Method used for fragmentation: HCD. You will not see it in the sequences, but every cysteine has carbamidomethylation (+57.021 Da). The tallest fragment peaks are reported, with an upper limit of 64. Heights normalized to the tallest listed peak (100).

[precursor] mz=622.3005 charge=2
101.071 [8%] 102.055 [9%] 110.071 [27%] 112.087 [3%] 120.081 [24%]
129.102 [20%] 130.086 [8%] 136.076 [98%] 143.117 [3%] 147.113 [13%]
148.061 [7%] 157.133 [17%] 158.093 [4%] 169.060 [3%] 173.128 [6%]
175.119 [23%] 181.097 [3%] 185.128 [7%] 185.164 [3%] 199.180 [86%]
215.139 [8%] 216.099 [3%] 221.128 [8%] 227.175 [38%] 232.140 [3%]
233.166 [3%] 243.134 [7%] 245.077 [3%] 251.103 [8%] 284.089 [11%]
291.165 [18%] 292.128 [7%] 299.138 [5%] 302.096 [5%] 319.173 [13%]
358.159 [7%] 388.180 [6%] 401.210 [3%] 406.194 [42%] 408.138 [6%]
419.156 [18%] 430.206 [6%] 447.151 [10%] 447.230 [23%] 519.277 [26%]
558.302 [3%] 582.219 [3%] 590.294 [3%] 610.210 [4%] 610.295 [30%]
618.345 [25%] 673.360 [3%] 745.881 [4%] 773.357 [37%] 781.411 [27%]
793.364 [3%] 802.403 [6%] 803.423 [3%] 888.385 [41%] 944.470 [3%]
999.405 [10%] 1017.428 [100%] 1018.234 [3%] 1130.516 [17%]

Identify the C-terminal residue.
R = arginine.

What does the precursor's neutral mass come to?
Taking the proton mass 1.00728 off the m/z and then multiplying by 2 gives 1242.586 Da.

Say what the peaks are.
y1 +R 175.119; y2 +G 232.140; y3 +S 319.173; y4 +Q 447.230; y5 +Y 610.295; y6 +Y 773.357; y7 +D 888.385; y8 +E 1017.428; y9 +L 1130.516; b2 +LL 227.175; y1-NH3 158.093; y4-NH3 430.206; a2 199.180; LE-CO internal 215.139; QS internal 216.099; LE internal 243.134; ED internal 245.077; YQ internal 292.128; LED internal 358.159; EDY internal 408.138; imm Q 101.071; imm E 102.055; imm R-NH3 112.087; imm Y 136.076

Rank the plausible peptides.
LLEDYYQSGR
ID confidence: 99%
Runners-up: n/a